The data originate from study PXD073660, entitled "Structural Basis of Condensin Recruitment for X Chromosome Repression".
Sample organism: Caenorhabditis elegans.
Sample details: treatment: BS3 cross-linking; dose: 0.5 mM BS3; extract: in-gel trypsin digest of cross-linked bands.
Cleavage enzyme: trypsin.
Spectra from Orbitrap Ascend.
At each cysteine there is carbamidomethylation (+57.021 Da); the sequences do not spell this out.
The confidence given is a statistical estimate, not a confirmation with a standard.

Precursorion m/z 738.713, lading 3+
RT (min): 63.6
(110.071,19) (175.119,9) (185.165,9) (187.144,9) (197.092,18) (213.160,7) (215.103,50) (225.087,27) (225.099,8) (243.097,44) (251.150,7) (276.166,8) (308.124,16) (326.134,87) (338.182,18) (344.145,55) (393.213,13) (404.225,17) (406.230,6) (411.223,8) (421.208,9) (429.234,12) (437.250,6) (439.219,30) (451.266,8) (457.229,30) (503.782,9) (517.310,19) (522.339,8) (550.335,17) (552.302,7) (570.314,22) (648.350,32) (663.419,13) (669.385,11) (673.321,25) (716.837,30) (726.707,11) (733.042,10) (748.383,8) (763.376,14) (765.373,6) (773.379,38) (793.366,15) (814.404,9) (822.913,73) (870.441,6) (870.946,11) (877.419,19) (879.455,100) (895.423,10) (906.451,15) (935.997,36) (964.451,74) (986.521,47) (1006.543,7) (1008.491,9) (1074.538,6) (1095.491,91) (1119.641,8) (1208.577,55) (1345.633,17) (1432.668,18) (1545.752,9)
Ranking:
* (+26.02)-ESTILVLSHLMSNDMIQTR | fairly high
Theoretical neutral mass: 2213.1184 Da; Explained intensity: 83%; Backbone bonds with an ion: 17 of 18; Organism: Caenorhabditis elegans
Fragment annotation:
175.119,y1
276.166,y2
404.225,y3
517.310,y4
648.350,y5
763.376,y6
877.419,y7
964.451,y8
1095.491,y9
1208.577,y10
1345.633,y11
673.321,y11^2
1432.668,y12
716.837,y12^2
1545.752,y13
773.379,y13^2
822.913,y14^2
879.455,y15^2
935.997,y16^2
986.521,y17^2
243.097,b2
344.145,b3
457.229,b4
570.314,b5
669.385,b6
503.782,b9^2
1119.641,b10
814.404,y14-NH3^2
870.946,y15-NH3^2
225.087,b2-H2O
326.134,b3-H2O
552.302,b5-H2O
215.103,a2
429.234,a4
733.042,prec-NH3^3
185.165,LV-CO internal
213.160,LV internal
225.099,SH internal
251.150,HL internal
338.182,LSH internal
437.250,VLSH internal
451.266,LSHL internal
110.071,imm H